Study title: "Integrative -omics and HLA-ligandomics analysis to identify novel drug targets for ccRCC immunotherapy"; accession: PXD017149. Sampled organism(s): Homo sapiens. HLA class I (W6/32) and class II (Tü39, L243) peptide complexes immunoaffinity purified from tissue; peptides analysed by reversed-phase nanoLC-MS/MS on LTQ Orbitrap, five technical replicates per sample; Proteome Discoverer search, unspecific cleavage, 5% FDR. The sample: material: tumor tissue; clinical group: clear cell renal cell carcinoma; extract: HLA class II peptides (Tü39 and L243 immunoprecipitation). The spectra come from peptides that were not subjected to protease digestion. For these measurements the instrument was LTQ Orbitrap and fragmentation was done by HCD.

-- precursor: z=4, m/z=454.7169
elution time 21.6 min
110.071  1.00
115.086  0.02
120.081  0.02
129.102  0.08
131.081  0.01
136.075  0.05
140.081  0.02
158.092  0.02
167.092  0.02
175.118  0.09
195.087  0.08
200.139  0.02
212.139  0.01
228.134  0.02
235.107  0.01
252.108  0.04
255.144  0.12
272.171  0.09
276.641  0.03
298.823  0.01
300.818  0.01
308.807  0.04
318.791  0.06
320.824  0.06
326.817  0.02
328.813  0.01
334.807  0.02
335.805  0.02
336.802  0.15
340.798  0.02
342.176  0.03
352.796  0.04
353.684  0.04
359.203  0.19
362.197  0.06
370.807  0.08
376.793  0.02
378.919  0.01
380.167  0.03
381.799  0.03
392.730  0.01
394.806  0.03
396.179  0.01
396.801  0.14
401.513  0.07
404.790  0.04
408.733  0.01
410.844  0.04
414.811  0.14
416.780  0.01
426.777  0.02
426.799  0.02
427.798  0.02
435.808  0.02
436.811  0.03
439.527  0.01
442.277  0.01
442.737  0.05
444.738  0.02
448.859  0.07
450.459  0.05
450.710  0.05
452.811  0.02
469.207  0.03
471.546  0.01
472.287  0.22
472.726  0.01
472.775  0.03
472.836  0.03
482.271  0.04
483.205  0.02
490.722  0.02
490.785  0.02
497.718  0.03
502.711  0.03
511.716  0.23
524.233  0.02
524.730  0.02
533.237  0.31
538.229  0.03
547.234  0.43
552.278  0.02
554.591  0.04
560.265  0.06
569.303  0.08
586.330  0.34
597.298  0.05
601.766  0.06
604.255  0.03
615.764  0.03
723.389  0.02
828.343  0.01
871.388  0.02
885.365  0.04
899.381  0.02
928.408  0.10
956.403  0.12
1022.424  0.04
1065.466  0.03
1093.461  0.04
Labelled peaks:
175.118,y1 +R
272.171,y2 +P
359.203,y3 +S
472.287,y4 +L
586.330,y5 +N
723.389,y6 +H
362.197,y6²⁺
560.265,y15³⁺
195.087,b2 +HG
252.108,b3 +G
380.167,b4 +Q
483.205,b8²⁺
1022.424,b9 +G
511.716,b9²⁺
1093.461,b10 +A
547.234,b10²⁺
615.764,b11²⁺ +H
410.844,b11³⁺
448.859,b12³⁺ +N
158.092,y1-NH3
255.144,y2-NH3
342.176,y3-NH3
228.134,y4-NH3²⁺
569.303,y5-NH3
353.684,y6-NH3²⁺
502.711,b9-H2O²⁺
538.229,b10-H2O²⁺
167.092,a2
1065.466,a10
450.459,parent-NH3⁴⁺
110.071,immonium H
136.075,immonium Y
450.710,parent-NH3⁴⁺ iso1
Peptide: HGGQYRCYGAHNLSPR
Reliability: very high, 99%
Other contenders: none in contention
PTMs: none
Mass error: +0.1 ppm
Intensity explained: 58%
Cleavages seen: 12 of 15
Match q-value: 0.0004
From protein: Leukocyte immunoglobulin-like receptor subfamily B member 5 (LILRB5, O75023)
Protein positions: 289-304
Species: Homo sapiens
Measured neutral mass: 1814.838 Da
Residues whose order the peaks leave open: Y5-Y8